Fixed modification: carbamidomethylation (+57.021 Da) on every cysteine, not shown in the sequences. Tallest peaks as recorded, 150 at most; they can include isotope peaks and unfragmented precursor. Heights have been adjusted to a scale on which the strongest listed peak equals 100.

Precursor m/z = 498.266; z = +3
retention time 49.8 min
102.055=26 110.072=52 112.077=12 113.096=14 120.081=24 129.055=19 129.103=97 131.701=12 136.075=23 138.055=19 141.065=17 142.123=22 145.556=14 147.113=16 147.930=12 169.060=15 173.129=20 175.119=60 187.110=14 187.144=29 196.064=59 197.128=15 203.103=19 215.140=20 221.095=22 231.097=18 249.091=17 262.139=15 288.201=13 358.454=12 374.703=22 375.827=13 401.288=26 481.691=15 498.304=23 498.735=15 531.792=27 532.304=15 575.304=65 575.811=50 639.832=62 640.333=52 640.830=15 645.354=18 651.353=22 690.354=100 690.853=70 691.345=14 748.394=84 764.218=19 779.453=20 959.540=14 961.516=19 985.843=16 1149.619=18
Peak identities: 175.119 y1, 288.201 y2, 401.288 y3, 645.354 y5, 961.516 y8, 531.792 y9++, 1149.619 y10, 575.304 y10++, 639.832 y11++, 690.354 y12++, 215.140 b2, 498.304 y4-H2O, 197.128 b2-H2O, 187.144 a2, 102.055 imm(E), 575.811 y10++ iso1, 640.333 y11++ iso1, 640.830 y11++ iso2, 690.853 y12++ iso1
Top candidate: ITESTSTKEDLLR
Estimated probability: 99%
Other contenders: none
Calculated mass: 1491.7781 Da
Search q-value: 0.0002
Source protein: Cohesin subunit SA-2 (Stag2, O35638)
Protein positions: 748-760
Protein's organism: Mus musculus
Residues whose order the peaks leave open: S6-K8, E9-D10

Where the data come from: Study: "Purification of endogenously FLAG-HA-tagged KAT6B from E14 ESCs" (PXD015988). Source organism: Mus musculus. Experimental condition: strain: E14 embryonic stem cells; material: nuclear extract; genotype: endogenous N-terminal FLAG-HA-tagged Kat6b; treatment: FLAG affinity purification, bait KAT6B; extract: anti-FLAG pull-down eluate, in-gel trypsin digest. Protein digestion was performed with trypsin. Precursors were fragmented using HCD; instrument: Orbitrap Fusion Lumos.